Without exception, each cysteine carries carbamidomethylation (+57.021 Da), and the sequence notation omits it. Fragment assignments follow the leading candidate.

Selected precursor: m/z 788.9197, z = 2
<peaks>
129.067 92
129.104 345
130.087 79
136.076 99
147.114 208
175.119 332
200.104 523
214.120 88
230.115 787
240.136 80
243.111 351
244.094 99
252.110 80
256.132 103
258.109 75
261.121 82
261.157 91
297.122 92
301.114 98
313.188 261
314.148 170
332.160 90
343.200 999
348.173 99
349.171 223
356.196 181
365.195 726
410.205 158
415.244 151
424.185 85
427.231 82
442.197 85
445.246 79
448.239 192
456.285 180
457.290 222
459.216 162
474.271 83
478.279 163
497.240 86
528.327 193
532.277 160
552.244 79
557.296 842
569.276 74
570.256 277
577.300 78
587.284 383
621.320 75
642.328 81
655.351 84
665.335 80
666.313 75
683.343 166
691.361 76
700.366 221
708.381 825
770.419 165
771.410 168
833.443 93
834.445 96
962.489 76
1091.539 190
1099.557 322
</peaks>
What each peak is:
147.114 y1
261.157 y2
474.271 y4
708.381 y6
1099.557 y9
365.195 b3
478.279 b4
129.104 y1-H2O
130.087 y1-NH3
343.200 y3-NH3
691.361 y6-NH3
136.076 immonium Y
Possible peptides: {"INHIYIDPHNVNK": "secure"}
Modified residues: none
Elemental formula: C71H109N21O20
Matched intensity: 31%
Source protein: GDP-mannose 4,6 dehydratase 2 (MUR1, P93031)
Position in protein: 70-82
Protein's organism: Arabidopsis thaliana

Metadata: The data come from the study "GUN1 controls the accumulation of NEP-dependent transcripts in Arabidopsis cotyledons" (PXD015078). The analysed material came from Arabidopsis thaliana. Sample details: strain: Col-0; genotype: wild type; material: seedlings (cotyledons); treatment: lincomycin; time: 6 days after sowing; extract: soluble protein fraction. For digestion, trypsin was used. Data were collected on Q Exactive.